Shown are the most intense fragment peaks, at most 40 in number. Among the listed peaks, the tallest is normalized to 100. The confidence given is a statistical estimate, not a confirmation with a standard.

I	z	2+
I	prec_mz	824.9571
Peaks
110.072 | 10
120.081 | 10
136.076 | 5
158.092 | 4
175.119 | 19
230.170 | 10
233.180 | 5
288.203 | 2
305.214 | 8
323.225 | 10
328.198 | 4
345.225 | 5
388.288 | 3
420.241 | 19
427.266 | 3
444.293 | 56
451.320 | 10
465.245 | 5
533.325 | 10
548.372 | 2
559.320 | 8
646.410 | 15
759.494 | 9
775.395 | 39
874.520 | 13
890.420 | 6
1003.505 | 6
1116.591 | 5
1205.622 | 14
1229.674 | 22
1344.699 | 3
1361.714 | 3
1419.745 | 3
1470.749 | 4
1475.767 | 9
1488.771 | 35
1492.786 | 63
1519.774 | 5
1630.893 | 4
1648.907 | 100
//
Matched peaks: 158.092 is y1-NH3+, 175.119 is y1+, 288.203 is y2+, 305.214 is intact tag, 328.198 is y3-NH3+, 345.225 is y3+, 420.241 is b1+, 427.266 is y4-NH3+, 444.293 is y4+, 533.325 is b2+, 559.320 is y5+, 646.410 is b3+, 759.494 is b4+, 775.395 is y7+, 874.520 is b5+, 890.420 is y8+, 1003.505 is y9+, 1116.591 is y10+, 1205.622 is b8+, 1229.674 is y11+, 1361.714 is b10+, 1648.907 is parent+
Proposed peptide: [TMTpro]-DLLIDSEDVGIR [firm, 99%]
Theoretical neutral mass: 1647.9004 Da
Intensity explained: 66%
Cleavages seen: 10 of 11
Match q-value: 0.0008
Protein: Myosin-binding protein C, cardiac-type (LOC103059827, A0A9F2QZM3)
Taxon: Python bivittatus
Precursor neutral mass: 1647.900 Da

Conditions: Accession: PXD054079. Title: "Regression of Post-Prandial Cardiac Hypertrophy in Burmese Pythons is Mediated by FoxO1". Material from Python bivittatus was analysed. The protein sample was treated with trypsin for digestion. The mass spectrometer used for acquisition was Q Exactive HF-X. Charge deconvolution was applied to those fragments whose charge was readable.